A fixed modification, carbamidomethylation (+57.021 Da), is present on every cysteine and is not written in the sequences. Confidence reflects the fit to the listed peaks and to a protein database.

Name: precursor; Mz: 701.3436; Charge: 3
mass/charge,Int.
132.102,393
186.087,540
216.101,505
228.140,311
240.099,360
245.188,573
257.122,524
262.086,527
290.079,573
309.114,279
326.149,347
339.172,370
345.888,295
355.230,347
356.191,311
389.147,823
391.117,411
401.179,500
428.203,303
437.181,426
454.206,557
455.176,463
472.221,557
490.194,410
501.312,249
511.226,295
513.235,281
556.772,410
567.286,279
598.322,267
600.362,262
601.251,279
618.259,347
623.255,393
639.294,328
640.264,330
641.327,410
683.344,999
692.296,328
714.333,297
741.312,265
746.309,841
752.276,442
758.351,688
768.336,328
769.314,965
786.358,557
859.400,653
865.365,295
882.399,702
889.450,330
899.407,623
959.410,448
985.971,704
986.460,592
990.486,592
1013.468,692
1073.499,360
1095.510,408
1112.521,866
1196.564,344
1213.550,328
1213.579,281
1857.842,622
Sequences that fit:
* GQNTAGQEINVTCEVQQLL (confident)
PTMs: only the fixed ones | Mass error: -1.0 ppm | Bond coverage: 11 of 18 | Measured neutral mass: 2101.009 Da
Interpreted peaks: 132.10 y1 +L; 245.19 y2 +L; 501.31 y4 +QQ; 600.36 y5 +V; 889.45 y7 +CE; 990.49 y8 +T; 186.09 b2 +GQ; 401.18 b4 +NT; 472.22 b5 +A; 899.41 b9; 1013.47 b10 +N; 1112.52 b11 +V; 1213.58 b12 +T; 1857.84 b17; 454.21 b5-H2O; 511.23 b6-H2O; 639.29 b7-H2O; 640.26 b7-NH3; 768.34 b8-H2O; 769.31 b8-NH3; 882.40 b9-NH3; 1095.51 b11-NH3; 1196.56 b12-NH3; 356.19 internal-VQQ; 389.15 internal-CEV; 490.19 internal-VTCE

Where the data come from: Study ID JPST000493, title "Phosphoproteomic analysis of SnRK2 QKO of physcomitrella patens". Sample details: organism: Physcomitrella patens. Protein cleavage by trypsin. Instrument for these spectra: TripleTOF 5600.